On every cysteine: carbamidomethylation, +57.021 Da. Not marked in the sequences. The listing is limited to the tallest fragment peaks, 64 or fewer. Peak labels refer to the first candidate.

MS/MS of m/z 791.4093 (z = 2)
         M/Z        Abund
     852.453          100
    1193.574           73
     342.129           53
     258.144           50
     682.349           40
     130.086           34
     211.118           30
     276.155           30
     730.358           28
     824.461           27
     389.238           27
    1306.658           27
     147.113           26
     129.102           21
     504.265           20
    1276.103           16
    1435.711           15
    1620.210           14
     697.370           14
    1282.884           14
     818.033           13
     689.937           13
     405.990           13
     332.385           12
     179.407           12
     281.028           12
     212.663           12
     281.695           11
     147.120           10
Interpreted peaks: 129.102 (y1-H2O+); 130.086 (y1-NH3+); 147.113 (y1+); 211.118 (b2-NH3+); 258.144 (y2-H2O+); 276.155 (y2+); 342.129 (int(PED)); 389.238 (y3+); 504.265 (y4+); 682.349 (b6+); 730.358 (y6+); 824.461 (a8+); 852.453 (b8+); 1193.574 (b11+); 1306.658 (b12+); 1435.711 (b13+)
Match: ARPLEDGLPEDIEK
ID confidence: 90%
PTMs: none | Precursor error: -0.4 ppm | Matched intensity: 78% | Order not shown by the fragments: A1-D6, G7-L8, P9-E10

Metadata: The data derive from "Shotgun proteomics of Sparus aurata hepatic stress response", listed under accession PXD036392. The sample under study is from Sparus aurata. Digestion was done with trypsin. Run on Q Exactive.